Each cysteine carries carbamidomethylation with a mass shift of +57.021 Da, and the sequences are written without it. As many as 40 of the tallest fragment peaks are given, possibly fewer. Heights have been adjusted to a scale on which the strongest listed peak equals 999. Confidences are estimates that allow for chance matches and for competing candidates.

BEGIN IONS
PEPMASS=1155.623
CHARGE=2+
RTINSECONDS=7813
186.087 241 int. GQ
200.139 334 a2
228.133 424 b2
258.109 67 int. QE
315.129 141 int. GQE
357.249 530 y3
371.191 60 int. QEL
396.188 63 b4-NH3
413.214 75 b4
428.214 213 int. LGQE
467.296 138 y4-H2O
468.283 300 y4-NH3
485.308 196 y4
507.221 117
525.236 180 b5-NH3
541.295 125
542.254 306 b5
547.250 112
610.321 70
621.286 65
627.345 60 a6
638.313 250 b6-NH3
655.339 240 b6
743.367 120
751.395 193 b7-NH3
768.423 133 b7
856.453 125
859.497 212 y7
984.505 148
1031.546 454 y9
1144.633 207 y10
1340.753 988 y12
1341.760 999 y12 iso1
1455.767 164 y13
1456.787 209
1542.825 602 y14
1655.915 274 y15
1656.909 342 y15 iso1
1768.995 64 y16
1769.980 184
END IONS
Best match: NLGQELLSDPVIGDNFIQPLK
Certainty: almost certain
Other candidates: nothing close
Formula: C104H168N26O33; Calculated mass: 2309.2267 Da; Bonds covered: 12 of 20; Taxon: Ruegeria pomeroyi; Neutral mass: 2309.231 Da; Order not shown by the fragments: N1-L2, G3-Q4, P10-V11, G13-D14, N15-I17, P19-K21

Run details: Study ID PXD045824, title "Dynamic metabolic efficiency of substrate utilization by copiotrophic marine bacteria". The study covers Alteromonas macleodii and Ruegeria pomeroyi DSS-3. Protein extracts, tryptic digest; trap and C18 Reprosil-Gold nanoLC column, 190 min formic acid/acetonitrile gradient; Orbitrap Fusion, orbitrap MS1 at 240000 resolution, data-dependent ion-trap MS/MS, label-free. Sample details: strain: DSS-3; material: cells; medium: acetate. Protease for the digest: trypsin. The spectra were recorded on Orbitrap Fusion.